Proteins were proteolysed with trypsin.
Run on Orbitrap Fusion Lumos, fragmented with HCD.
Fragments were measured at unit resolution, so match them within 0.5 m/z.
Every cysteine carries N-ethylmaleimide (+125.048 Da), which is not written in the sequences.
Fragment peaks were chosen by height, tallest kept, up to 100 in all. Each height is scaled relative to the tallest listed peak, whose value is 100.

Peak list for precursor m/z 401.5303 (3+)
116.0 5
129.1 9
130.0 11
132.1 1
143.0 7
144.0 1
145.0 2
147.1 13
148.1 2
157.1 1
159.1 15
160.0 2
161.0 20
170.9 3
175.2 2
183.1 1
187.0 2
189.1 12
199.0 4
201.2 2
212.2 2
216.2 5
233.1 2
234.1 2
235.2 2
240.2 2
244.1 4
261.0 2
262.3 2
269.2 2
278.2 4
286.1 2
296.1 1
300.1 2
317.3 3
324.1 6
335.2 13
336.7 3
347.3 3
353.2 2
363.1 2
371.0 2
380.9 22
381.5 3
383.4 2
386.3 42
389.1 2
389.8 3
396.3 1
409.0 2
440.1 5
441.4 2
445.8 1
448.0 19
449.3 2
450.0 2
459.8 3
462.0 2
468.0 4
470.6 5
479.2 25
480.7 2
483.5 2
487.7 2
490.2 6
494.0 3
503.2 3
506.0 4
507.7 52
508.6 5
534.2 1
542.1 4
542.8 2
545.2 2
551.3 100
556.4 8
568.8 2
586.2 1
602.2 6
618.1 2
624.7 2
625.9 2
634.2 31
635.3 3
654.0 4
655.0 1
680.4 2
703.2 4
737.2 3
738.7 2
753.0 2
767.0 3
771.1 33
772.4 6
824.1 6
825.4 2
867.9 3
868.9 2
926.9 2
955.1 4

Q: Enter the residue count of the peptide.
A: Residues: 10.

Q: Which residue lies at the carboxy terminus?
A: Lysine [K].

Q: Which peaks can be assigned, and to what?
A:
mz,ion
129.1,y1-H2O
130.0,y1-NH3
147.1,y1
159.1,immonium W
161.0,a2
189.1,b2
278.2,y2
335.2,y3
386.3,y6++
448.0,y4
479.2,y7++
507.7,y8++
551.3,y9++
634.2,y5
635.3,y5 isotope
771.1,y6

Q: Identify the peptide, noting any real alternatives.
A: TSGWHWLGMK
Match confidence: 99%

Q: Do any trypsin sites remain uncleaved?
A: None present.

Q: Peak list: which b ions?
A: b2.

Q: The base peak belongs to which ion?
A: m/z 551.3, ion y9++, the last 9 residues (SGWHWLGMK), charge 2+.